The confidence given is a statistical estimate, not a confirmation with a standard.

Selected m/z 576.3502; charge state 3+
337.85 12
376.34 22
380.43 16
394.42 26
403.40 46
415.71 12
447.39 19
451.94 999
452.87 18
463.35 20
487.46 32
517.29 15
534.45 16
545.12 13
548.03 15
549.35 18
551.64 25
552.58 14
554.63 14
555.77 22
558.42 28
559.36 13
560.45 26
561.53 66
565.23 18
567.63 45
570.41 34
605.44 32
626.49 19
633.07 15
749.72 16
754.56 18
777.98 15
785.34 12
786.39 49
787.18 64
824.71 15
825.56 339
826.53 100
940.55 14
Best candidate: (tmt)-K(tmt)SLN(deam)AGAYSK(tmt)
Probability: 99%
Theoretical neutral mass: 1726.0234 Da; Mass error: +3.1 ppm; Share of listed intensity explained: 67%; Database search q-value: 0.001; Protein match: Palmitoyl-protein thioesterase 1 (Ppt1, O88531); Residues: 165-174; Organism: Mus musculus; Neutral mass: 1726.029 Da
Annotation:
- y1, 376.34
- b3^2, 394.42
- b4^2, 451.94
- b5^2, 487.46
- b7^2, 551.64
- y6, 825.56
- y6 13C, 826.53

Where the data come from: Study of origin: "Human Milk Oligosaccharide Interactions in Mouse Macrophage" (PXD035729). Organism(s): Mus musculus. Sample conditions: strain: RAW 264.7; material: macrophage cells; extract: streptavidin enrichment of probe-crosslinked proteins. The proteins had been digested by trypsin. The spectra were recorded with CID fragmentation. Fragment tolerance: 0.5 m/z.